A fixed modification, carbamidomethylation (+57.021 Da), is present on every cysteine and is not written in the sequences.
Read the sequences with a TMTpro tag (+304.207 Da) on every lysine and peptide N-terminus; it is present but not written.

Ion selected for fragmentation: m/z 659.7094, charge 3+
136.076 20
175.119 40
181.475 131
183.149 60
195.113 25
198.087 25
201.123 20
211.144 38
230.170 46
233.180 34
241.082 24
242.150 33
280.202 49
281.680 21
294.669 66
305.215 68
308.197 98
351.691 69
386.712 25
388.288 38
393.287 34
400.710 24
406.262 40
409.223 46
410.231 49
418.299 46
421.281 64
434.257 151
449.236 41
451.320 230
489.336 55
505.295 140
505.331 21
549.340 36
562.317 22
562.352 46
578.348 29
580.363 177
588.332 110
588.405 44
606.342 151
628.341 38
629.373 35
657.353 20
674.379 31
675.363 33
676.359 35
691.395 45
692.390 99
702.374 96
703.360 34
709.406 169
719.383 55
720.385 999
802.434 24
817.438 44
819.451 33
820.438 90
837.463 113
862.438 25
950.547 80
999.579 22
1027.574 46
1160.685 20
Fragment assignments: 183.149 (internal PI-CO), 195.113 (internal PP), 211.144 (internal PI), 242.150 (internal IQ), 281.680 (y2-H2O^2), 305.215 (cleaved tag), 308.197 (internal PPI), 406.262 (a1), 410.231 (y4-H2O^2), 421.281 (internal PPII), 434.257 (b1), 451.320 (y1), 505.295 (b2), 549.340 (internal PPIIQ), 562.352 (y2-H2O), 578.348 (a3), 580.363 (y2), 588.332 (b3-H2O), 606.342 (b3), 629.373 (y8^2), 691.395 (y3-H2O), 692.390 (a4), 702.374 (b4-H2O), 703.360 (b4-NH3), 709.406 (y3), 720.385 (b4), 817.438 (b5), 819.451 (y4-H2O), 820.438 (y4-NH3), 837.463 (y4), 950.547 (y5), 999.579 (a7), 1027.574 (b7), 1160.685 (y7)
Top hit: EATNPPIIQEEK
Match confidence: confident
Close rivals: -
Molecular formula: C75[13C]14H147N17[15N]4O28 | Precursor mass error: -0.6 ppm | Cleavages seen: 10 of 11 | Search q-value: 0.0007 | Measured neutral mass: 1976.106 Da | Order not fixed by the main ion series: P6-I7

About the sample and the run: The study's record names Homo sapiens and Mus musculus. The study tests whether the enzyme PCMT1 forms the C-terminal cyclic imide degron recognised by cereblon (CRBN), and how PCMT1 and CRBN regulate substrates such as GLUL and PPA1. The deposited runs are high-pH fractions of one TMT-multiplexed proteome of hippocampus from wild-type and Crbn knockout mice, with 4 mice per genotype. Peptides were produced with trypsin as the protease. Which instrument and fragmentation? Orbitrap Eclipse and HCD.